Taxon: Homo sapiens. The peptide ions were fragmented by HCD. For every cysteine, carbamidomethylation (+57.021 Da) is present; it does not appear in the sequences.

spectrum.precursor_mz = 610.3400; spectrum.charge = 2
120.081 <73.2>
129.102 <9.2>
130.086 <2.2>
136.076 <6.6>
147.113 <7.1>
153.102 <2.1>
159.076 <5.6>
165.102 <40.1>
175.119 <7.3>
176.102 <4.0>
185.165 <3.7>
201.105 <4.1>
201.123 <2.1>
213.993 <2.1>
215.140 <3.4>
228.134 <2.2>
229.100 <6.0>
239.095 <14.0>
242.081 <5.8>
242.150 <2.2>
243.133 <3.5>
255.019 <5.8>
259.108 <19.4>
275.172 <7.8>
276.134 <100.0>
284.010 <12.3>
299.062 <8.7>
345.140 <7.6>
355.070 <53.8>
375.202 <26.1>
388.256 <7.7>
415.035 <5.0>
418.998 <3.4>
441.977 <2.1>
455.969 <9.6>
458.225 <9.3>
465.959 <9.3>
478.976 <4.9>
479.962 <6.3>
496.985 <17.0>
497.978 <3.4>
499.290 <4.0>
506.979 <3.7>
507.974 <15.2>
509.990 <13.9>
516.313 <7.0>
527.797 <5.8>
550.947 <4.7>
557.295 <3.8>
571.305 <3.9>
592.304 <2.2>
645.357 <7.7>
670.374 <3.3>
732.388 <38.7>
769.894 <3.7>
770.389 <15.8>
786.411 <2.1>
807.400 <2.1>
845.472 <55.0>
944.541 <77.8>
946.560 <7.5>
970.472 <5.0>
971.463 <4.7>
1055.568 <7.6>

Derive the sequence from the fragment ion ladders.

The precursor has m/z 610.3400 and charge 2+, which gives a neutral mass of 1218.665 Da.

Beginning at water plus a proton (19.018), read the y ions from the C-terminus:
y1 147.113: +128.095 = K
y2 275.172: +128.059 = Q
y3 388.256: +113.084 = L/I
y4 516.313: +128.057 = Q
y5 645.357: +129.044 = E
y6 732.388: +87.031 = S
y7 845.472: +113.084 = L/I
y8 944.541: +99.069 = V
Last y ion to MH+: 275.13 = a gap that could be F + Q, or K + M(+15.99)

b ladder as read from the N-terminus, with a proton (1.007) as the base:
b2 276.134: +275.127 = a gap that could be F + Q, or K + M(+15.99)
b3 375.202: +99.068 = V

Reading, N- to C-terminus: (275.127 Da)VLSEQLQK (unresolved stretches are given as masses). Leu and Ile weigh the same, so both are written L.

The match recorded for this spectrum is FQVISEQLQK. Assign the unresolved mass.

275.127: FQ, 275.127 by calculation
The peptide's calculated mass is 1218.661 Da.

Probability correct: 99%
Peak identities:
mz,ion
147.113,y1
275.172,y2
388.256,y3
516.313,y4
645.357,y5
732.388,y6
845.472,y7
944.541,y8
276.134,b2
375.202,b3
129.102,y1-H2O
130.086,y1-NH3
499.290,y4-NH3
527.797,y9-H2O++
259.108,b2-NH3
201.123,internal IS
228.134,internal QV
242.150,internal QL
345.140,internal SEQ
458.225,internal ISEQ
120.081,immonium F